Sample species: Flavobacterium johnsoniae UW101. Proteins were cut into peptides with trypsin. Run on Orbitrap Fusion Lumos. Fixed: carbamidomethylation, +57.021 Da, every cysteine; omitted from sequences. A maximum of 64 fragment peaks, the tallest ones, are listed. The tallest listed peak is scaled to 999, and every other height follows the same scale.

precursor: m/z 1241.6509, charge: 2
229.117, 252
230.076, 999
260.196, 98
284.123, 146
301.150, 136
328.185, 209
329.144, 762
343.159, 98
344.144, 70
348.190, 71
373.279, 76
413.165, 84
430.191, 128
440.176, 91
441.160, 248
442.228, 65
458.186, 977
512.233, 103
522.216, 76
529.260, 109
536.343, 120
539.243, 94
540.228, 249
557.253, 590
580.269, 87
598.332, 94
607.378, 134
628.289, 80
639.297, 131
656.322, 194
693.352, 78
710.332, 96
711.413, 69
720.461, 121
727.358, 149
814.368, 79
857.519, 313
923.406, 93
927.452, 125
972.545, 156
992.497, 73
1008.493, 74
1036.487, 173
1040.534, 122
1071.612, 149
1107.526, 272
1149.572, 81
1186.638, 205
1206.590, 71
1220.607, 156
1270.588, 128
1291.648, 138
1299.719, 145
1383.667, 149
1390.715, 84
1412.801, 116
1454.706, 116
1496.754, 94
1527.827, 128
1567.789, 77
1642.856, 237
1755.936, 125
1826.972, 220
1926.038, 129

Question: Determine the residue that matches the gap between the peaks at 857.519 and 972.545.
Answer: A residue mass of 115.027, that of aspartate (D), matches the observed gap of 115.026.

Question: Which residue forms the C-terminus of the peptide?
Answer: The residue is lysine (K).

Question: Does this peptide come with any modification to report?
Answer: Yes, the following: deamidation on N9.

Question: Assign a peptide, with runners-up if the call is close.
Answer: DNVEVVAIN(+0.98)DLLDVDHLAYLLK
Probability correct: 0.98
Lower-ranked matches: n/a

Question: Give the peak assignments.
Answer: 260.196 y2; 373.279 y3; 536.343 y4; 607.378 y5; 720.461 y6; 857.519 y7; 972.545 y8; 1071.612 y9; 1186.638 y10; 1299.719 y11; 1412.801 y12; 1527.827 y13; 1642.856 y14; 1755.936 y15; 1826.972 y16; 1926.038 y17; 230.076 b2; 329.144 b3; 458.186 b4; 557.253 b5; 656.322 b6; 727.358 b7; 440.176 b4-H2O; 441.160 b4-NH3; 539.243 b5-H2O; 540.228 b5-NH3; 639.297 b6-NH3; 710.332 b7-NH3; 301.150 a3; 430.191 a4; 529.260 a5; 229.117 VE internal; 328.185 VEV internal; 343.159 NVE internal; 344.144 IN(+0.98)D internal; 348.190 LAY internal; 442.228 NVEV internal

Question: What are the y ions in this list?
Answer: y2, y3, y4, y5, y6, y7, y8, y9, y10, y11, y12, y13, y14, y15, y16 and y17.

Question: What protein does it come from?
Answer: Glyceraldehyde-3-phosphate dehydrogenase (Fjoh_4590, A5FB24), residues 26 to 47.

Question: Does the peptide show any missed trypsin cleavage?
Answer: No.

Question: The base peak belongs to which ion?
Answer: The ion at m/z 230.076 is b2, corresponding to the first 2 residues (DN), charge 1+.